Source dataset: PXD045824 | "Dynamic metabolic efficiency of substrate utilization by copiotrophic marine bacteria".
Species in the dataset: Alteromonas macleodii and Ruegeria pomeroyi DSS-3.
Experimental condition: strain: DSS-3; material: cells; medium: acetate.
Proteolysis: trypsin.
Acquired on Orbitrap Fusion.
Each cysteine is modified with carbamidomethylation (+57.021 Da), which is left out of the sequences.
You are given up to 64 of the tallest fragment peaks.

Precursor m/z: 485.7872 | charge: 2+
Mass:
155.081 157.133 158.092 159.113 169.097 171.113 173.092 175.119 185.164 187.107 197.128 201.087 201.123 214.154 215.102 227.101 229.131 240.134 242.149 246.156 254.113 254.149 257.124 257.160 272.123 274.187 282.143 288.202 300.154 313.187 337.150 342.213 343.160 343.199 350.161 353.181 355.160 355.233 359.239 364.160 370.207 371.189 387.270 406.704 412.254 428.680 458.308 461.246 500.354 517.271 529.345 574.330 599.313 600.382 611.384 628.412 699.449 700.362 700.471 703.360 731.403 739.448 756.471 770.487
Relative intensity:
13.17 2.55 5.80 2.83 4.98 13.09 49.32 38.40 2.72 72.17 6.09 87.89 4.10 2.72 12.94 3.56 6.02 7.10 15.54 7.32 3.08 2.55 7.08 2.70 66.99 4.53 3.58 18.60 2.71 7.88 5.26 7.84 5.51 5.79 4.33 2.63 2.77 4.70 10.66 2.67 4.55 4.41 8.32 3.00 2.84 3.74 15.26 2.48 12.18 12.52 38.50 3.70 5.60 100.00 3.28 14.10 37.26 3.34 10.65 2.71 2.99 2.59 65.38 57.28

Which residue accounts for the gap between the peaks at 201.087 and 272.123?
The difference is 71.036, which corresponds to alanine (A), residue mass 71.037.

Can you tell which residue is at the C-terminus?
It is arginine (R).

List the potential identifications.
- AEAVAAVLAR (confidence 99%)

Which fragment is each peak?
158.092 -> y1-NH3, 171.113 -> AV internal, 173.092 -> a2, 175.119 -> y1, 201.087 -> b2, 229.131 -> y2-NH3, 242.149 -> AVA internal, 246.156 -> y2, 254.113 -> b3-H2O, 272.123 -> b3, 282.143 -> EAV-H2O internal, 300.154 -> EAV internal, 313.187 -> AVAA internal, 342.213 -> y3-NH3, 343.199 -> a4, 353.181 -> b4-H2O, 355.233 -> AAVL internal, 359.239 -> y3, 371.189 -> b4, 458.308 -> y4, 529.345 -> y5, 600.382 -> y6, 699.449 -> y7, 770.487 -> y8
Looks chimeric with: DVGAQIIVR/2 at m/z 485.79, with 215.102 -> b2, 274.187 -> y2, 343.160 -> b4, 387.270 -> y3, 500.354 -> y4, 628.412 -> y5, 756.471 -> y7